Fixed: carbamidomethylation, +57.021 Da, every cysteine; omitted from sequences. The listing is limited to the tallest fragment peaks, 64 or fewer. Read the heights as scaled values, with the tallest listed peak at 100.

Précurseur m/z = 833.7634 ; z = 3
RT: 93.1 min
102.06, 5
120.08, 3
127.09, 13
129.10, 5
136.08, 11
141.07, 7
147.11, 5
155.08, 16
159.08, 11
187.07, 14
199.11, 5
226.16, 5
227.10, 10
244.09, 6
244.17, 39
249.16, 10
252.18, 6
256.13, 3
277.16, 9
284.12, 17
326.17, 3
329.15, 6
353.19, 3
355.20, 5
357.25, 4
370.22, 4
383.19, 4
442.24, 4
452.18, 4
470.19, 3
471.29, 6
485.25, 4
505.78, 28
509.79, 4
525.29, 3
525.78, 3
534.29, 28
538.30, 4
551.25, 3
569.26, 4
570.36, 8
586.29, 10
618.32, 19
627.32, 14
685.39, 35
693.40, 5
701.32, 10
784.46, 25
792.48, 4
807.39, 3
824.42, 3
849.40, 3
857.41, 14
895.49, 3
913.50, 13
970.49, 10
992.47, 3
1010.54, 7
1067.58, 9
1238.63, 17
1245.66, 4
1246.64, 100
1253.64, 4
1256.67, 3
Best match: KMPKISMPGFKGEGPEVDVNLPK picked at isotope +1 90%
Elemental formula: C112H184N28O32S2; Theoretical neutral mass: 2497.3073 Da; Matched intensity: 47%; Taxon: Homo sapiens; Precursor neutral mass: 2498.268 Da (M+1 peak); Residues the ladder does not order: K1-P8, G9-K11, G12-E13, P15-E16
Peaks accounted for:
102.06, 5 "Imm-E"
120.08, 3 "Imm-F"
127.09, 13 "?"
129.10, 5 "y1-H2O"
136.08, 11 "?"
141.07, 7 "?"
147.11, 5 "y1"
155.08, 16 "?"
159.08, 11 "?"
187.07, 14 "?"
199.11, 5 "?"
226.16, 5 "y2-H2O"
227.10, 10 "?"
244.09, 6 "int. GEG"
244.17, 39 "y2"
249.16, 10 "?"
252.18, 6 "?"
256.13, 3 "?"
277.16, 9 "?"
284.12, 17 "int. EGP"
326.17, 3 "int. PEV"
329.15, 6 "int. DVN"
353.19, 3 "?"
355.20, 5 "?"
357.25, 4 "y3"
370.22, 4 "?"
383.19, 4 "int. GPEV"
442.24, 4 "?"
452.18, 4 "?"
470.19, 3 "?"
471.29, 6 "y4"
485.25, 4 "?"
505.78, 28 "y9++"
509.79, 4 "?"
525.29, 3 "y10-H2O++"
525.78, 3 "y10-NH3++"
534.29, 28 "y10++"
538.30, 4 "?"
551.25, 3 "?"
569.26, 4 "?"
570.36, 8 "y5"
586.29, 10 "?"
618.32, 19 "y12-H2O++"
627.32, 14 "y12++"
685.39, 35 "y6"
693.40, 5 "?"
701.32, 10 "?"
784.46, 25 "y7"
792.48, 4 "?"
807.39, 3 "?"
824.42, 3 "?"
849.40, 3 "?"
857.41, 14 "?"
895.49, 3 "b8-H2O"
913.50, 13 "b8"
970.49, 10 "?"
992.47, 3 "?"
1010.54, 7 "y9"
1067.58, 9 "y10"
1238.63, 17 "?"
1245.66, 4 "?"
1246.64, 100 "?"
1253.64, 4 "y12"
1256.67, 3 "?"

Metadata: This one is from Homo sapiens. The sample: material: cultured cells; method: SILAC triplex (light, medium, heavy), Q Exactive HCD DDA; mixed cell types: embryonic stem cells, embryonic stem cell-derived MSC, bone marrow-derived MSC; extract: nuclear protein fraction; fraction: 1. Peptide fragmentation: HCD.